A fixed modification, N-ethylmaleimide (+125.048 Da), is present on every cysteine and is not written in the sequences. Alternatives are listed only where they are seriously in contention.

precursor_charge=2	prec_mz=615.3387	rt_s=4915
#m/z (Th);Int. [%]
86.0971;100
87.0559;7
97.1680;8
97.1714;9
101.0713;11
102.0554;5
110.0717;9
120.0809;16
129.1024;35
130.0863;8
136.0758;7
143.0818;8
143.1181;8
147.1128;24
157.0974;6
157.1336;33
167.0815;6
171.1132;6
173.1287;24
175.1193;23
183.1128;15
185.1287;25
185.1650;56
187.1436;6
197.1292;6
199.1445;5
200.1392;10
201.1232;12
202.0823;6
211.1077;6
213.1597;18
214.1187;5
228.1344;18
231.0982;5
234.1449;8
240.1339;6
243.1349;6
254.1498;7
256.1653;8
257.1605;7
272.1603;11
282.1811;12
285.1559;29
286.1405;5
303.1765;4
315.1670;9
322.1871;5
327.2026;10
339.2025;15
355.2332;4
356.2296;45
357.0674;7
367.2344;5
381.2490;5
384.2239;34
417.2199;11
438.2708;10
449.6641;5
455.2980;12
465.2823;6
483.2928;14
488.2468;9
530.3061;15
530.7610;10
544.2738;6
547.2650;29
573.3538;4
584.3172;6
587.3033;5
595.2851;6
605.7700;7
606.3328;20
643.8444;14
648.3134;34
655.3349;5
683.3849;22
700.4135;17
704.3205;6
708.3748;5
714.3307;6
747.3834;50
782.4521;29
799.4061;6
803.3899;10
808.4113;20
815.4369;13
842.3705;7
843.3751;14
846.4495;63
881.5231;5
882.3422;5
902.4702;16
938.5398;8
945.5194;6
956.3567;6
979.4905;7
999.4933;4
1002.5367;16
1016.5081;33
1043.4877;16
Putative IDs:
  AGVGVVVTPQM[Oxidation]R - very strong, 99%
PTMs: oxidation on M11
Chemical formula: C52H92N16O16S
Calculated mass: 1228.6598 Da
Precursor error: +2.5 ppm
Share of listed intensity explained: 37%
Backbone bonds with an ion: 7 of 11
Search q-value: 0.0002
From protein: Huntingtin homolog (htt, Q9U999)
Measured neutral mass: 1228.663 Da
Stretches of unproven order: A1-V3, P9-M11
What each peak is: 101.0713 [a2], 175.1193 [y1], 200.1392 [a3], 214.1187 [GVG internal], 228.1344 [b3], 256.1653 [VGV internal], 257.1605 [a4], 285.1559 [b4], 355.2332 [VGVV internal], 356.2296 [a5], 384.2239 [b5], 455.2980 [a6], 465.2823 [b6-H2O], 483.2928 [b6], 547.2650 [y4], 584.3172 [y5-CH4SO], 606.3328 [p-H2O 2+], 648.3134 [y5], 683.3849 [y6-CH4SO], 747.3834 [y6], 782.4521 [y7-CH4SO], 846.4495 [y7], 881.5231 [y8-CH4SO], 938.5398 [y9-CH4SO], 945.5194 [y8], 1002.5367 [y9]

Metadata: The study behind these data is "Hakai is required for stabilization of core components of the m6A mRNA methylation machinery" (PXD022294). Species of origin: Drosophila melanogaster. Experimental condition: strain: S2R+; material: cells; genotype: control knockdown (lacZ dsRNA). For digestion, trypsin was used. Fragmentation: HCD; instrument: Q Exactive Plus.